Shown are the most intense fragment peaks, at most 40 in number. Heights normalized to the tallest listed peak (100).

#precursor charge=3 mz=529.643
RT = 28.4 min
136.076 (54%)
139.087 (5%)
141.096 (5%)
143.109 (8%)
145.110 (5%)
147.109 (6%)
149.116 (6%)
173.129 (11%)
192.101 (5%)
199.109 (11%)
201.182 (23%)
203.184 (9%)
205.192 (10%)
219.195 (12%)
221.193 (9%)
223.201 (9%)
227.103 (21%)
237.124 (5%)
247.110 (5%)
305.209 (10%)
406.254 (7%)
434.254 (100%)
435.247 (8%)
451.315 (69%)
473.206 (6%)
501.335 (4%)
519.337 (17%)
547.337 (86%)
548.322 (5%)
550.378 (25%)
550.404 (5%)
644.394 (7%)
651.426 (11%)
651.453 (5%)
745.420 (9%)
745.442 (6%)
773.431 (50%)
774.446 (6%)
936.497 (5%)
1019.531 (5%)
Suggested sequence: [iTRAQ8plex]-ELPEYTVK[iTRAQ8plex]
ID confidence: firm
Mods: an iTRAQ 8-plex tag on the N-terminus and an iTRAQ 8-plex tag on K8
Calculated mass: 1585.9177 Da
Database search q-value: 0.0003
Protein: Vitamin D-binding protein (GC, A0ABI7XRM3)
Measured neutral mass: 1585.907 Da
Explained peaks: 136.08: Y immonium, 199.11: int(PE-CO), 227.10: int(PE), 305.21: tag ion, 406.25: a(1)+, 434.25: b(1)+, 451.32: y(1)+, 519.34: a(2)+, 547.34: b(2)+, 550.38: y(2)+, 644.39: b(3)+, 651.43: y(3)+, 773.43: b(4)+, 936.50: b(5)+, 1019.53: b(6)-H2O+

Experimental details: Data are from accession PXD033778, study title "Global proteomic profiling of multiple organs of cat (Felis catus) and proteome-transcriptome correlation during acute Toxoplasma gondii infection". The material is from Felis catus. Sample conditions: time: 7 days post-infection. Protein cleavage by trypsin. Mass spectrometer used: TripleTOF 5600.